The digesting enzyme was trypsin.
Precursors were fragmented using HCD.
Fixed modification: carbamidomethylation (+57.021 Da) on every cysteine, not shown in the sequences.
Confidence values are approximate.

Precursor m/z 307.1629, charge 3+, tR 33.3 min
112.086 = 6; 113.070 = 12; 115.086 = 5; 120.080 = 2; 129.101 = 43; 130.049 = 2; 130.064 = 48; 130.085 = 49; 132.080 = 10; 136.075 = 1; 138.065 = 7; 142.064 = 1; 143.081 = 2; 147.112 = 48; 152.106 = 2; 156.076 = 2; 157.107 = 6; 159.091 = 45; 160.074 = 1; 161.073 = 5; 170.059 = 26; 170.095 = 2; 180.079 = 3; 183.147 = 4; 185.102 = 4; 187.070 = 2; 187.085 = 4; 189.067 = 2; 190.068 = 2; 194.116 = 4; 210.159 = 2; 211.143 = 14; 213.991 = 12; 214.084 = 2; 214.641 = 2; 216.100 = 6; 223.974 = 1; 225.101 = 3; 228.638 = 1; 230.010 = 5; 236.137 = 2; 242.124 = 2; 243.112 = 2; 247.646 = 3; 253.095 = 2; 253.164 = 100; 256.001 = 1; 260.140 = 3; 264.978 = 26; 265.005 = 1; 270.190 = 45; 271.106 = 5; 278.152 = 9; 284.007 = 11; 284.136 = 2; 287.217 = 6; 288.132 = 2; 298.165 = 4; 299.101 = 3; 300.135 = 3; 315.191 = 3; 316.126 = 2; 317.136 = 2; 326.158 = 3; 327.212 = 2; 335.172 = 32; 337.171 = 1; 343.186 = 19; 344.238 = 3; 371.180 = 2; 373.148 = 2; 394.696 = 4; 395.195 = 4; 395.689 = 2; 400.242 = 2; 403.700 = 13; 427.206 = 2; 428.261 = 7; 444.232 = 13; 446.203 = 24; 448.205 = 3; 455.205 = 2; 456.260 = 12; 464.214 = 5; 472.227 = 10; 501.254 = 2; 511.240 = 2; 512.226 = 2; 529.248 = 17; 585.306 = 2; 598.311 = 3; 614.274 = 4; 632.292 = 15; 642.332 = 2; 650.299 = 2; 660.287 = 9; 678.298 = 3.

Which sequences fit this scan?
LRWEGMK 99%

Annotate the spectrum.
253.164  b2-17
130.085  y1-17
147.112  y1
159.091  W immonium
270.190  b2
129.101  y1-18
335.172  y3
446.203  y4-18
343.186  int. RW
529.248  int. RWEG
403.700  y6^2
472.227  int. RWE
278.152  y2
112.086  R-17 immonium
464.214  y4
161.073  int. GM-28
395.195  y6-18^2 13C
394.696  y6-18^2
315.191  int. RW-28
260.140  y2-18
642.332  b5
585.306  b4
650.299  y5
288.132  int. WE-28
316.126  int. WE
187.070  int. EG
189.067  int. GM
317.136  y5-17^2
373.148  int. WEG
228.638  b3^2

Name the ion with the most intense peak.
The peak at m/z 253.164 comes from b2-17, that is, the first 2 residues (LR), charge 1+ after loss of ammonia.

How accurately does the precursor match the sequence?
Theory gives m/z 307.1655; the error is then -8.3 ppm.

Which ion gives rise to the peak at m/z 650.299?
m/z 650.299 is assigned as y5, that is, the last 5 residues (WEGMK), charge 1+.

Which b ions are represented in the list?
b2, b3, b4 and b5.